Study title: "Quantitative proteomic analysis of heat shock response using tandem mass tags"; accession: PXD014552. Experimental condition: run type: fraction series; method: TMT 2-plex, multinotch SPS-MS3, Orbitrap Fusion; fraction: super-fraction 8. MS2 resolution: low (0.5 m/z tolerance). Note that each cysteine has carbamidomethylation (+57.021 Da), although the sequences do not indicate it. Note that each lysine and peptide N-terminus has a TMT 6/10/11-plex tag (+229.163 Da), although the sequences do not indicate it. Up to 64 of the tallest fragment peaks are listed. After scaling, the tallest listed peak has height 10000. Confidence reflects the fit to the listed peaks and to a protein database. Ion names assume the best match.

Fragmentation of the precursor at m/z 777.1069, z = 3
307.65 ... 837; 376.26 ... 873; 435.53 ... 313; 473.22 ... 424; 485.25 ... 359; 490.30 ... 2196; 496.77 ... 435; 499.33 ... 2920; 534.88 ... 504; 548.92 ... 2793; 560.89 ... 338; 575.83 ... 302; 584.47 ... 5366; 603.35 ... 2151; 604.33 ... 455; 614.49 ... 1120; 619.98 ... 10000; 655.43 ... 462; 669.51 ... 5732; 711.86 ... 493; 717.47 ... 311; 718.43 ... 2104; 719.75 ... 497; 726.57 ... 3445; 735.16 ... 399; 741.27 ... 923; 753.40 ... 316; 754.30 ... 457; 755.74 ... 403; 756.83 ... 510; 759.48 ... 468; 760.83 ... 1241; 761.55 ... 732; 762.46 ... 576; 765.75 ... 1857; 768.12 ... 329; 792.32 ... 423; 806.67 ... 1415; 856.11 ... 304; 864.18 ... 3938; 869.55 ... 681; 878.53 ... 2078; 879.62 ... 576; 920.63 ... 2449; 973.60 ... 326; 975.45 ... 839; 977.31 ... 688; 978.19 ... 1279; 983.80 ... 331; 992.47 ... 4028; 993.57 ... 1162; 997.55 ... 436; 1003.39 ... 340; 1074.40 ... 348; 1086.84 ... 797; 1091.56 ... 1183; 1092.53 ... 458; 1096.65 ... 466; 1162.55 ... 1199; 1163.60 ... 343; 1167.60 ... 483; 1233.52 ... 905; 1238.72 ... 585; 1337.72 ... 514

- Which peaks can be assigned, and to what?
  - y1 +K, 376.26
- y2 +N, 490.30
- y3 +L, 603.35
- y4 +D, 718.43
- y5 +C, 878.53
- y6 +N, 992.47
- y6++, 496.77
- y7 +V, 1091.56
- y8 +A, 1162.55
- y9 +A, 1233.52
- b2 +RL, 499.33
- b3 +D, 614.49
- b3++, 307.65
- b6 +GVV, 869.55
- b7 +Q, 997.55
- b8 +V, 1096.65
- b8++, 548.92
- b9 +A, 1167.60
- b9++, 584.47
- b10 +A, 1238.72
- b10++, 619.98
- b11 +V, 1337.72
- b11++, 669.51
- b12++ +N, 726.57
- b13++ +C, 806.67
- b14++ +D, 864.18
- b15++ +L, 920.63
- y2-NH3, 473.22
- y6-NH3, 975.45
- b5-NH3, 753.40
- b12-H2O++, 717.47
- y3 13C, 604.33
- y5 13C, 879.62
- y6 13C, 993.57
- y7 13C, 1092.53
- y8 13C, 1163.60

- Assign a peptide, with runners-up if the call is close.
  * RLDGVVQVAAVNCDLNK (confidence 99%)

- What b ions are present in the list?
  b2, b3, b6, b7, b8, b9, b10, b11, b12, b13, b14 and b15.

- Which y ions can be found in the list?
  y1, y2, y3, y4, y5, y6, y7, y8 and y9.